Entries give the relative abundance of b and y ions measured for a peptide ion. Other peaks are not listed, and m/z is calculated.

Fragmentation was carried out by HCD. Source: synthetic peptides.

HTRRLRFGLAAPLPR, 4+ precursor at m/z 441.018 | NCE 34
136.589: 1 y2++
175.119: 24 y1
193.132: 1 y3++
239.114: 1 b2
241.658: 35 y4++
272.172: 68 y2
274.172: 1 b6+++
276.162: 1 b4++
277.176: 2 y5++
342.202: 6 b8+++
379.897: 9 b9+++
385.256: 25 y3
395.215: 1 b3
403.576: 24 b10+++
404.252: 2 y11+++
410.754: 1 b6++
427.255: 27 b11+++
456.286: 1 y12+++
459.606: 5 b12+++
482.309: 100 y4
497.300: 2 b13+++
508.320: 1 y13+++
512.799: 4 b8++
542.002: 3 y14+++
549.333: 1 y10++
553.346: 12 y5
569.341: 14 b9++
604.860: 32 b10++
605.875: 9 y11++
624.383: 3 y6
640.378: 31 b11++
745.447: 1 b13++
794.488: 1 y8

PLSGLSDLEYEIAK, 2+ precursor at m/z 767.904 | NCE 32
147.113: 35 y1
211.144: 94 b2
218.150: 29 y2
298.176: 33 b3
331.234: 25 y3
355.198: 31 b4
460.277: 20 y4
468.282: 12 b5
623.340: 27 y5
670.341: 13 b7
752.383: 20 y6
783.425: 5 b8
865.467: 22 y7
912.467: 16 b9
980.494: 17 y8
1067.526: 63 y9
1075.531: 6 b10
1180.610: 8 y10
1204.573: 10 b11
1237.631: 24 y11
1324.663: 100 y12
1437.747: 20 y13

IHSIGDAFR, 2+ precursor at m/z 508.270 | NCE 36
175.119: 17 y1
251.150: 51 b2
322.187: 2 y2
338.182: 9 b3
393.224: 36 y3
451.728: 19 y8++
508.251: 5 y4
565.273: 16 y5
678.357: 27 y6
765.389: 100 y7
902.448: 3 y8

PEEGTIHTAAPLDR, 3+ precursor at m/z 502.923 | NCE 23
175.119: 18 y1
227.103: 45 b2
250.645: 6 y4++
356.145: 12 b3
372.206: 6 y7++
382.682: 74 b7++
433.206: 54 b8++
440.735: 22 y8++
468.725: 24 b9++
500.283: 49 y4
504.243: 50 b10++
514.214: 6 b5
571.320: 29 y5
576.312: 24 y11++
627.298: 12 b6
640.833: 100 y12++
642.357: 35 y6
666.825: 10 b13++
705.355: 52 y13++
743.405: 41 y7
764.357: 6 b7

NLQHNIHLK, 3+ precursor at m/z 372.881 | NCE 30
147.113: 100 y1
199.132: 4 y3++
228.134: 6 b2
260.197: 35 y2
381.224: 48 y6++
397.256: 29 y3
445.254: 4 y7++
493.252: 6 b4
501.796: 5 y8++
510.340: 5 y4
624.383: 28 y5
761.442: 14 y6

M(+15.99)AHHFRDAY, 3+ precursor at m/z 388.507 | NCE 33
178.573: 5 b3++
182.081: 54 y1
253.118: 6 y2
356.139: 11 b3
404.690: 39 y6++
456.201: 10 b7++
473.220: 25 y7++
491.719: 8 b8++
508.738: 5 y8++
524.246: 31 y4
671.315: 100 y5
808.374: 64 y6

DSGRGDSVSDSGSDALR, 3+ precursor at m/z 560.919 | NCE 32
175.119: 16 y1
203.066: 35 b2
237.637: 1 y4++
260.088: 3 b3
281.153: 2 y5++
288.203: 7 y2
338.138: 8 b7++
353.180: 4 y7++
359.240: 36 y3
387.672: 6 b8++
410.693: 1 y8++
416.189: 4 b4
431.188: 12 b9++
454.209: 1 y9++
473.210: 7 b5
474.267: 29 y4
488.702: 4 b10++
532.218: 3 b11++
561.299: 54 y5
588.237: 23 b6
618.321: 100 y6
675.269: 92 b7
705.353: 91 y7
711.334: 1 y14++
739.845: 5 y15++
774.338: 64 b8
783.361: 1 y16++
820.380: 47 y8
861.370: 16 b9
907.412: 57 y9
976.397: 21 b10
1006.480: 1 y10
1063.429: 1 b11
1120.450: 1 b12